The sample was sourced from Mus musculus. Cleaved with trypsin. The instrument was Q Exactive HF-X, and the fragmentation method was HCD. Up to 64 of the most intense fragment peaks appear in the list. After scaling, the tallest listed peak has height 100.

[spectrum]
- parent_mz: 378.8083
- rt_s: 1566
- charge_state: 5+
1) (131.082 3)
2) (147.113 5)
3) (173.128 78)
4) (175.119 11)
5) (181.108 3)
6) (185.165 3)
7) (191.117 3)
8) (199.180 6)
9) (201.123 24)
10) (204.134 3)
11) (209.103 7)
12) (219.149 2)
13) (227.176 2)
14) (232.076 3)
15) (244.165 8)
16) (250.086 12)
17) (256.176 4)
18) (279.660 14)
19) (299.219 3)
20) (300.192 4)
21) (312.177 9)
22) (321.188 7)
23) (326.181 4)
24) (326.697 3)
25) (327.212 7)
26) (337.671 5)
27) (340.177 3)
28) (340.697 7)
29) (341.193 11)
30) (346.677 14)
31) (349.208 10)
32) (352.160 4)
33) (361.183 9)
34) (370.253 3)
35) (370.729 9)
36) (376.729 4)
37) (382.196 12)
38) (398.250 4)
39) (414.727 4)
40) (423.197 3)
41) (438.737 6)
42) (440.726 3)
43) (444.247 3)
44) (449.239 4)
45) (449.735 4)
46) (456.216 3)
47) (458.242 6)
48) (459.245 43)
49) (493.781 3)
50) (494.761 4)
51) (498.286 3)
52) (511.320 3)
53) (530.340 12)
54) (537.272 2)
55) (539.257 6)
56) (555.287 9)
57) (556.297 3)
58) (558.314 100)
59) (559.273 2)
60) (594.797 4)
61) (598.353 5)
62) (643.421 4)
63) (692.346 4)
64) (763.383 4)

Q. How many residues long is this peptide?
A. 17 residues.

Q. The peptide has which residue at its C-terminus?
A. K (lysine).

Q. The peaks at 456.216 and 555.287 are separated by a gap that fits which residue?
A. Here the gap is 99.071, a match for valine (V) with its residue mass of 99.068.

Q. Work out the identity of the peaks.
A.
147.113  y1
204.134  y2
300.192  int(SVI)
337.671  y6-H2O 2+
340.697  b6-NH3 2+
341.193  y3
346.677  y6 2+
349.208  b6 2+
352.160  int(HVD)
382.196  y7 2+
414.727  b7 2+
423.197  int(AHVD)
438.737  y8 2+
449.239  b8-H2O 2+
449.735  b8-NH3 2+
456.216  y4
458.242  b8 2+
537.272  y5-H2O
555.287  y5
692.346  y6
763.383  y7

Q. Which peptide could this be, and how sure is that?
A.
1. KANIRNMSVIAHVDHGK (0.99)

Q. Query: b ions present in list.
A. b6, b7 and b8.

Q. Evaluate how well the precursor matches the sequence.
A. m/z calculated: 378.8084. Resulting error: -0.1 ppm.

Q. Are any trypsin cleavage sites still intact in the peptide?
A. missed=2; after K1 and R5.

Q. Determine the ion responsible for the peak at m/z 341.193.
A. Peak m/z 341.193 -> y3: the last 3 residues (HGK), charge 1+.